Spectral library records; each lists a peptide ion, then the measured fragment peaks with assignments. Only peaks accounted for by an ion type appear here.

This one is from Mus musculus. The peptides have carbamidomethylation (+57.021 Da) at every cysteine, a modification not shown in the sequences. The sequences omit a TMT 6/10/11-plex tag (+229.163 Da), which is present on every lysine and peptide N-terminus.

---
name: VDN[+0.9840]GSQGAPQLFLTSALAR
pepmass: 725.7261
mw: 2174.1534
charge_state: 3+
moz: [120.081, 158.093, 175.120, 185.129, 186.088, 197.129, 198.088, 198.124, 214.156, 215.140, 216.098, 226.119, 229.130, 230.171, 233.165, 242.114, 242.150, 246.157, 260.125, 261.160, 272.161, 301.244, 329.239, 339.203, 342.214, 359.240, 373.209, 430.278, 444.267, 486.270, 517.311, 559.294, 616.316, 618.359, 675.353, 685.337, 703.347, 731.443, 803.411, 813.396, 831.407, 860.435, 870.419, 871.405, 878.512, 888.429, 931.471, 942.442, 959.466, 991.596, 1102.630, 1119.654, 1184.579, 1216.708]
rel_int: [34, 8, 34, 4, 5, 9, 8, 21, 4, 6, 4, 100, 8, 43, 11, 9, 7, 7, 7, 8, 5, 12, 23, 32, 6, 7, 5, 10, 29, 7, 21, 55, 49, 47, 17, 35, 38, 43, 15, 7, 31, 8, 6, 5, 76, 87, 42, 4, 74, 53, 12, 17, 6, 56]
ann: ["immonium F", "y1-NH3", "y1", "int(AL)", "int(QG)", "int(LT-H2O)", "int(SQ-H2O)", "int(PQ-CO)", "int(QL-CO)", "int(LT)", "int(SQ)", "int(PQ)", "y2-NH3", "tag ion", "int(LF-CO)", "int(TSA-H2O)", "int(QL)", "y2", "int(TSA)", "int(LF)", "int(SAL)", "a1", "b1", "int(PQL)", "y3-NH3", "y3", "int(LTSA)", "y4", "b2", "int(PQLF)", "y5", "b3", "b4", "y6", "a5", "b5-H2O", "b5", "y7", "a6", "b6-H2O", "b6", "a7", "b7-H2O", "b7-NH3", "y8", "b7", "a8", "b8-NH3", "b8", "y9", "y10-NH3", "y10", "b10", "y11"]
Posterior probability: 0.99

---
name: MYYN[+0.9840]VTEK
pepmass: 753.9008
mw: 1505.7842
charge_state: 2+
moz: [136.076, 230.171, 333.216, 361.211, 376.277, 442.161, 496.281, 505.320, 524.276, 606.368, 659.345, 687.339, 705.436, 802.367, 820.464, 873.440, 901.436, 983.530, 1002.482, 1103.519, 1131.526, 1146.593]
rel_int: [17, 100, 19, 31, 29, 5, 8, 10, 16, 16, 5, 6, 12, 41, 8, 2, 9, 5, 5, 5, 2, 4]
ann: ["immonium Y", "tag ion", "a1", "b1", "y1", "int(YYN[+0.9840])", "a2", "y2", "b2", "y3", "a3", "b3", "y4", "b4", "y5", "a5", "b5", "y6", "b6", "a7", "b7", "y7"]
Posterior probability: 0.99

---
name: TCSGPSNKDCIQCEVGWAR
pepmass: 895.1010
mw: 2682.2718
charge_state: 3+
moz: [112.087, 133.043, 158.093, 159.092, 175.120, 229.130, 230.171, 246.157, 303.223, 331.218, 389.149, 415.210, 463.253, 489.258, 491.248, 517.209, 550.287, 578.282, 588.326, 635.302, 703.363, 717.370, 771.422, 783.377, 819.388, 839.923, 877.399, 933.428, 988.435, 1005.457, 1048.488, 1048.990, 1118.542, 1278.575, 1393.597]
rel_int: [4, 7, 7, 14, 26, 8, 100, 5, 9, 17, 3, 3, 7, 12, 6, 3, 7, 11, 16, 11, 15, 5, 4, 9, 4, 4, 9, 6, 3, 7, 3, 5, 5, 21, 7]
ann: ["immonium R-NH3", "immonium C(cam)", "y1-NH3", "immonium W", "y1", "y2-NH3", "tag ion", "y2", "a1", "b1", "int(DCI)", "y3-NH3", "a2", "y4", "b2", "int(DCIQ)", "a3", "b3", "y5", "b4", "b9^2+", "y6", "int(PSNKD)", "b10^2+", "b6", "b11^2+", "y7", "b7", "y8-NH3", "y8", "b14^2+", "b14^2+ M+1", "y9", "y10", "y11"]
Posterior probability: 0.99